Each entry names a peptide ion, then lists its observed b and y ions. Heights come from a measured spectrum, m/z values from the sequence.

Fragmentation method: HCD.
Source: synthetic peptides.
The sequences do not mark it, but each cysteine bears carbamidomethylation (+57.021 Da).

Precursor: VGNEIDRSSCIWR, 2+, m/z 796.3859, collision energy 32
{175.12, 57} = y1
{271.14, 9} = b3
{361.20, 9} = y2
{400.18, 13} = b4
{482.74, 100} = y7^2
{596.80, 19} = y9^2
{628.29, 5} = b6
{661.32, 3} = y10^2
{718.34, 6} = y11^2
{721.35, 9} = y5
{784.39, 3} = b7
{808.38, 22} = y6
{958.46, 4} = b9
{964.48, 4} = y7
{1118.49, 12} = b10
{1231.57, 25} = b11
{1417.65, 20} = b12
{1435.67, 7} = y11

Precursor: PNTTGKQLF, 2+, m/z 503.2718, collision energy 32
{166.09, 74} = y1
{212.10, 100} = b2
{279.17, 26} = y2
{313.15, 26} = b3
{364.19, 11} = b7^2
{397.72, 9} = y7^2
{407.23, 15} = y3
{414.20, 7} = b4
{420.73, 10} = b8^2
{592.35, 21} = y5
{599.31, 31} = b6
{693.39, 10} = y6
{727.37, 26} = b7
{794.44, 24} = y7
{840.46, 10} = b8
{908.48, 31} = y8

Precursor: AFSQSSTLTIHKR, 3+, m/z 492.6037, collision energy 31
{175.12, 19} = y1
{219.11, 32} = b2
{220.64, 3} = y3^2
{277.18, 1} = y4^2
{303.21, 10} = y2
{306.14, 4} = b3
{327.71, 4} = y5^2
{384.25, 3} = y6^2
{434.77, 6} = y7^2
{440.27, 20} = y3
{478.29, 12} = y8^2
{521.24, 3} = b5
{521.80, 44} = y9^2
{553.36, 12} = y4
{585.83, 9} = y10^2
{629.35, 100} = y11^2
{654.40, 28} = y5
{702.88, 6} = y12^2
{767.49, 12} = y6
{868.54, 12} = y7
{955.57, 11} = y8
{1042.60, 27} = y9

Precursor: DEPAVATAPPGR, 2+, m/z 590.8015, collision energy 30
{175.12, 2} = y1
{245.08, 13} = b2
{329.19, 3} = y3
{342.13, 13} = b3
{413.17, 23} = b4
{426.25, 79} = y4
{468.77, 53} = y10^2
{497.28, 27} = y5
{512.24, 12} = b5
{583.27, 6} = b6
{598.33, 55} = y6
{669.37, 100} = y7
{684.32, 2} = b7
{755.36, 3} = b8
{768.44, 38} = y8
{839.47, 14} = y9
{936.53, 19} = y10

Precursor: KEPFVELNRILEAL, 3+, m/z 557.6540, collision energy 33
{132.10, 100} = y1
{203.14, 62} = y2
{258.14, 15} = b2
{332.18, 5} = y3
{355.20, 2} = b3
{365.69, 2} = b6^2
{445.27, 2} = y4
{471.29, 3} = y8^2
{502.27, 18} = b4
{557.31, 44} = b9^2
{601.33, 14} = b5
{613.85, 27} = b10^2
{670.39, 30} = b11^2
{730.38, 13} = b6
{734.91, 67} = b12^2
{770.43, 27} = b13^2
{828.49, 10} = y7
{843.46, 1} = b7
{941.58, 8} = y8
{1070.62, 3} = y9

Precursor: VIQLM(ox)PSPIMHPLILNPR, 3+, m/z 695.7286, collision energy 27
{213.16, 10} = b2
{272.17, 1} = y2
{341.22, 19} = b3
{386.21, 1} = y3
{411.76, 2} = y7^2
{454.30, 8} = b4
{480.29, 1} = y8^2
{601.34, 10} = b5
{650.88, 19} = y11^2
{694.40, 5} = y12^2
{742.92, 100} = y13^2
{816.44, 27} = y14^2
{822.52, 17} = y7
{872.98, 24} = y15^2
{937.01, 7} = y16^2
{959.58, 6} = y8
{1090.62, 4} = y9
{1300.76, 3} = y11
{1484.84, 3} = y13